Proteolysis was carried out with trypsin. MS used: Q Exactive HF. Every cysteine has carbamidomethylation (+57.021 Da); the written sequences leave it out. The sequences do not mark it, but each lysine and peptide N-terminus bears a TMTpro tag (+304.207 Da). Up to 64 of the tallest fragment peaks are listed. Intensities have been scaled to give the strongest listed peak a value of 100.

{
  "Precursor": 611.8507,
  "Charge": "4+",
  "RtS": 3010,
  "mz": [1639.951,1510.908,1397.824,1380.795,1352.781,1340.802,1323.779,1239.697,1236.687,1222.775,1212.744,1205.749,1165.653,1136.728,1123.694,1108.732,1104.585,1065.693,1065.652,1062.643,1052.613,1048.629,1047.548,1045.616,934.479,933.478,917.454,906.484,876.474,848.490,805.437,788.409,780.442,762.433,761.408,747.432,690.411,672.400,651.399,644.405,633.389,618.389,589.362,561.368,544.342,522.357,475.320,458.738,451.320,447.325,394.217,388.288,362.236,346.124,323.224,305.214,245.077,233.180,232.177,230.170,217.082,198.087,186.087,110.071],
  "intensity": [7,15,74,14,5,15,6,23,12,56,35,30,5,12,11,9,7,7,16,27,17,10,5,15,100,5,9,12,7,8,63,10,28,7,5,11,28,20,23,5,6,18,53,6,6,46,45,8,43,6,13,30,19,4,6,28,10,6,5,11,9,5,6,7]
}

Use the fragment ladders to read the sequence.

With a charge of 4+, the precursor at m/z 611.8507 amounts to 2443.374 Da as a neutral molecule.

y ladder (C-terminus first), start = water + proton (19.018):
y1 451.320: +432.302 = K(+304.21)
y2 522.357: +71.037 = A
y3 651.399: +129.042 = E
y4 780.442: +129.043 = E
y5 1212.744: +432.302 = K(+304.21)
y6 1340.802: +128.058 = Q
y7 1397.824: +57.022 = G
y8 1510.908: +113.084 = L/I
y9 1639.951: +129.043 = E
Taking the last y ion from MH+ leaves 804.43 = a stretch that the mass alone does not identify

b series, N-terminal end first, starting from the mass of a proton (1.007):
b1 362.236: +361.229 = G with the terminal +304.21
b2 475.320: +113.084 = L/I
b3 589.362: +114.042 = N
b4 690.411: +101.049 = T
b5 805.437: +115.026 = D
b6 934.479: +129.042 = E
b8 1104.585: +170.106 = perhaps A + V, or G + L/I (order unknown)

Peptide: GLNTDELGQKEEAK | calculated mass: 2443.374 Da. Note that the steps do not separate L from I.

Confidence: firm, 99%
Fragment ions: {"934.479": "b6", "1397.824": "y7", "805.437": "b5", "589.362": "b3", "522.357": "y2", "475.320": "b2", "451.320": "y1", "1212.744": "y5", "780.442": "y4", "690.411": "b4", "305.214": "intact tag", "651.399": "y3", "672.400": "b4-H2O", "362.236": "b1", "618.389": "int GQK", "1510.908": "y8", "1340.802": "y6", "1380.795": "y7-NH3", "906.484": "a6", "747.432": "int GQKE", "788.409": "b5-NH3", "245.077": "int DE", "217.082": "int TD", "917.454": "b6-NH3", "1639.951": "y9", "1104.585": "b8", "762.433": "y4-H2O", "186.087": "int GQ", "561.368": "a3", "1323.779": "y6-NH3", "447.325": "a2", "633.389": "y3-H2O", "346.124": "int TDE"}